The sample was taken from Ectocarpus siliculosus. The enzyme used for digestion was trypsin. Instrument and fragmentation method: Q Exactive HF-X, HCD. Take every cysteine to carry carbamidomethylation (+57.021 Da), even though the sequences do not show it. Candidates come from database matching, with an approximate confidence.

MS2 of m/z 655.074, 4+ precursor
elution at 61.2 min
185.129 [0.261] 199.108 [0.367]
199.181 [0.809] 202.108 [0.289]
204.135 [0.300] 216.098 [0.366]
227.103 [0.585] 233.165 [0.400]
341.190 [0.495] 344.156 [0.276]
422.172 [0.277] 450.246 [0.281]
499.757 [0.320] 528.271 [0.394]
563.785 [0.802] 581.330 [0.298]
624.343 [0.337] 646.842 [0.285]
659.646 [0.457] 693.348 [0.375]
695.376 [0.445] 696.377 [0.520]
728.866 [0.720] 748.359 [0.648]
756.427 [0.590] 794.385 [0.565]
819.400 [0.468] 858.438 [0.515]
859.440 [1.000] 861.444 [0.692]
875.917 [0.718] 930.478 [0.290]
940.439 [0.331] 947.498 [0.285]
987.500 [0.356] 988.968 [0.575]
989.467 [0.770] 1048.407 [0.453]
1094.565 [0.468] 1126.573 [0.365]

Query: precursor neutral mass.
Computed: 2616.267 Da. Method: (m/z − 1.00728) × 4.

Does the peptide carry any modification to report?
Negative.

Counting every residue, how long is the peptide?
23 residues.

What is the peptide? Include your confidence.
LINTGAAPEYMAYQFKYDTVHGK
Assignment confidence: near certain

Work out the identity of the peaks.
a2 (199.18), y2 (204.14), y3 (341.19), internal NTGA (344.16), y16 3+ (659.65), y11 2+ (693.35), y12 2+ (728.87), y13 2+ (794.39), y7 (819.40), y14 2+ (875.92), y8-NH3 (930.48), y15 2+ (940.44), y8 (947.50), y16 2+ (988.97), y16 2+ M+1 (989.47), y9 (1094.57)

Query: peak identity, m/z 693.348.
m/z 693.348: y11 2+, the last 11 residues (YQFKYDTVHGK), charge 2+.